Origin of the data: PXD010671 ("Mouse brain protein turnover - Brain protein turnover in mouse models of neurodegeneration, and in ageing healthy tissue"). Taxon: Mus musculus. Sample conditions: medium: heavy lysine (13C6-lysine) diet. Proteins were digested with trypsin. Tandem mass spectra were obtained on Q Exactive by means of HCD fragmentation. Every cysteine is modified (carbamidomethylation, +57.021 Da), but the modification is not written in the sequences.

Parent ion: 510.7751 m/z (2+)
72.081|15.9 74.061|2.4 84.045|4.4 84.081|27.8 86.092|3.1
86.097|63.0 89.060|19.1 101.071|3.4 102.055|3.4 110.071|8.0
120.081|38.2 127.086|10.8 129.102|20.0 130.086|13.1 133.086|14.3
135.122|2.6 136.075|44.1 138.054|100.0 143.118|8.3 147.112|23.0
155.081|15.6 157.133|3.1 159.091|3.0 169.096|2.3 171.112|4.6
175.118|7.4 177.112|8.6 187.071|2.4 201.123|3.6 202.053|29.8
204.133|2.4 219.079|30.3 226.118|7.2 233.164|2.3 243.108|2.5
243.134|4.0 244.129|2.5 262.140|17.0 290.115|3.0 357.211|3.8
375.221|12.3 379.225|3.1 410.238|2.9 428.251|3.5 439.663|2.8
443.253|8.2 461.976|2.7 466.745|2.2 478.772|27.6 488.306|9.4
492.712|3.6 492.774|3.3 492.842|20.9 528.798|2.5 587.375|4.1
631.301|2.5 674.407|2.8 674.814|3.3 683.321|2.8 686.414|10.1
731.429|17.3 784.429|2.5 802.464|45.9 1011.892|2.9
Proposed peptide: AM[Oxidation]AGSVLLDK
Probability: 99%
Modified residues: oxidation on M2
Chemical formula: C43H77N11O15S
Precursor error: +3.4 ppm
Organism: Mus musculus
Measured neutral mass: 1019.536 Da
Order not fixed by the main ion series: A1-M2
Annotation: Imm-V at 72.08, Imm-K-NH3 at 84.08, Imm-L/I at 86.10, y1-H2O at 129.10, y1-NH3 at 130.09, y1 at 147.11, b2-CH4SO at 155.08, b2 at 219.08, b3-CH4SO at 226.12, y2-H2O at 244.13, y2 at 262.14, b3 at 290.12, y3-H2O at 357.21, y3 at 375.22, y9-NH3++ at 466.75, precursor-CH4SO++ at 478.77, y4 at 488.31, y5 at 587.38, y6 at 674.41, y7 at 731.43, y8 at 802.46